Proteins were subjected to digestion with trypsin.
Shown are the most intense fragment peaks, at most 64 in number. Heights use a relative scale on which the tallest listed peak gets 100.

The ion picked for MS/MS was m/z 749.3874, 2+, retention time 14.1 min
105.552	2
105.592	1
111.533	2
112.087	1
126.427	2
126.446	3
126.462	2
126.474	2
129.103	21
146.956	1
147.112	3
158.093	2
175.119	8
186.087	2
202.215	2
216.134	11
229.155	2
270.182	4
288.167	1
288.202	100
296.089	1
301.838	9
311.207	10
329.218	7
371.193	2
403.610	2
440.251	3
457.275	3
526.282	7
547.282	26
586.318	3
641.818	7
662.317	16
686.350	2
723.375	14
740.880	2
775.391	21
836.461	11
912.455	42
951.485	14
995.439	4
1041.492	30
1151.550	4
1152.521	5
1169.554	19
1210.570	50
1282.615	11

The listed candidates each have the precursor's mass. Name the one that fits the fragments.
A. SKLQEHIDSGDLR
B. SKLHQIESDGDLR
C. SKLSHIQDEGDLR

A.

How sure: confident, 99%
Ion assignments: y1+ (175.119) | y2+ (288.202) | y5+ (547.282) | y6+ (662.317) | y7+ (775.391) | y8+ (912.455) | y9+ (1041.492) | y10+ (1169.554) | y11++ (641.818) | b2+ (216.134) | b3+ (329.218) | b4+ (457.275) | b5+ (586.318) | b6+ (723.375) | b7+ (836.461) | b8+ (951.485) | b11+ (1210.570) | y1-NH3+ (158.093) | y10-H2O+ (1151.550) | y10-NH3+ (1152.521) | b3-H2O+ (311.207) | b4-NH3+ (440.251) | parent-NH3++ (740.880) | internal LQE (371.193) | immonium R-NH3 (112.087)